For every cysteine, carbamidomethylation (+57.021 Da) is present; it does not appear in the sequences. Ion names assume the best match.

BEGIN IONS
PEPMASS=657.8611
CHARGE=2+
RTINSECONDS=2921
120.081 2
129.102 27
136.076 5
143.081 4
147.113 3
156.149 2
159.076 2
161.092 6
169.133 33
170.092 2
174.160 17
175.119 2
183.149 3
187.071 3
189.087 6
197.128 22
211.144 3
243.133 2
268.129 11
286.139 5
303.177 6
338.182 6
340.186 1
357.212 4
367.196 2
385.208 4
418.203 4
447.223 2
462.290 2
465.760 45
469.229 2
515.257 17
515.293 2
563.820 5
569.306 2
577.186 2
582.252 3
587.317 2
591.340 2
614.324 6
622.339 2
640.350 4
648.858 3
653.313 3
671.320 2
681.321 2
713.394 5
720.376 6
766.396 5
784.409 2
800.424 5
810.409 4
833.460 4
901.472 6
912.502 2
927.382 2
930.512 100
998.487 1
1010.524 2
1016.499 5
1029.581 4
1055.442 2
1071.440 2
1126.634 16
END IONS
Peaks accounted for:
y1: 147.11
y4: 462.29
y5: 591.34
y6: 720.38
y7: 833.46
y8: 930.51
y8++: 465.76
y9: 1029.58
y9++: 515.29
y10: 1126.63
y10++: 563.82
b2: 189.09
b3: 286.14
b4: 385.21
y1-H2O: 129.10
y8-H2O: 912.50
b3-H2O: 268.13
b4-H2O: 367.20
a2: 161.09
a4: 357.21
precursor-H2O++: 648.86
int. PV-CO: 169.13
int. PL-CO: 183.15
int. PV: 197.13
int. PL: 211.14
int. LE: 243.13
int. PLE: 340.19
int. PLEE: 469.23
int. PLEETT: 671.32
Match: STPVPLEETTIK (confidence 99%)
Monoisotopic mass: 1313.7078 Da
Precursor mass error: -0.2 ppm
Matched intensity: 70%
Source protein: Probable circularly permuted 1,3-beta-glucanase TOS1 (TOS1, A0A1D8PJA8)
Position in protein: 275-286
Taxon: Candida albicans

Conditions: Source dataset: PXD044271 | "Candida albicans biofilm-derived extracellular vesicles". Sample from Candida albicans. Sample conditions: strain: SC5314; material: biofilm-derived extracellular vesicles; medium: RPMI 1640 with HEPES; time: 48 h biofilm growth. Digestion was done with trypsin. Analysis was carried out on Q Exactive HF.